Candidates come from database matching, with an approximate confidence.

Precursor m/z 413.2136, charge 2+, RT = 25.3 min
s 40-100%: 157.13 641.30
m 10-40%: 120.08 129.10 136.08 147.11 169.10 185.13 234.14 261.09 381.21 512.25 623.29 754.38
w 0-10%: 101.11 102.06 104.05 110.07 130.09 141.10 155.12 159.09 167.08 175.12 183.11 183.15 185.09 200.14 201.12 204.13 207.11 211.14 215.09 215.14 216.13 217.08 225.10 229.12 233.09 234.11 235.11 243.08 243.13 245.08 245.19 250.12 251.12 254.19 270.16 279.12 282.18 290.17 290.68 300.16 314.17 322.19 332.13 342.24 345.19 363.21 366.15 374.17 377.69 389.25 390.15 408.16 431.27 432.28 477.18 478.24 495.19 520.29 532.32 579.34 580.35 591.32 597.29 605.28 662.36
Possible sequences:
1. ALEMFSK, 0.99
Molecular formula: C37H60N8O11S
Monoisotopic mass: 824.4102 Da
Matched intensity: 76%
Bonds covered: 6 of 6
Protein: UvrABC system protein A (Celly_2730, F0RAI4)
Protein positions: 174-180
Explained peaks: y1 = 147.11; y2 = 234.14; y3 = 381.21; y4 = 512.25; y5 = 641.30; y6 = 754.38; y6++ = 377.69; b2 = 185.13; b3 = 314.17; y1-H2O = 129.10; y1-NH3 = 130.09; y2-H2O = 216.13; y3-H2O = 363.21; y5-H2O = 623.29; a2 = 157.13; int(FS-CO) = 207.11; int(LE-CO) = 215.14; int(EM-CO) = 233.09; int(FS) = 235.11; int(EM-H2O) = 243.08; int(LE) = 243.13; int(MF-CO) = 251.12; int(EM) = 261.09; int(MF) = 279.12; int(MFS) = 366.15; int(LEM) = 374.17; int(EMF-H2O) = 390.15; int(EMF) = 408.16; int(EMFS) = 495.19; imm(K) = 101.11; imm(E) = 102.06; imm(M) = 104.05; imm(F) = 120.08

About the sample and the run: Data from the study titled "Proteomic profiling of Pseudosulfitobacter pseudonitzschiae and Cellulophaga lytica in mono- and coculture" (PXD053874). Species listed for the study: Cellulophaga lytica and Pseudosulfitobacter pseudonitzschiae. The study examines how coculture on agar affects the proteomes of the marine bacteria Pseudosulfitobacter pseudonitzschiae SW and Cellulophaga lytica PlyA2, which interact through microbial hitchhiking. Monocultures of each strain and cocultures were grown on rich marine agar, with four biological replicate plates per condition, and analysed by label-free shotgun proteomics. The protease used was trypsin. The measurements used Orbitrap Exploris 480 as the mass spectrometer and HCD for fragmentation.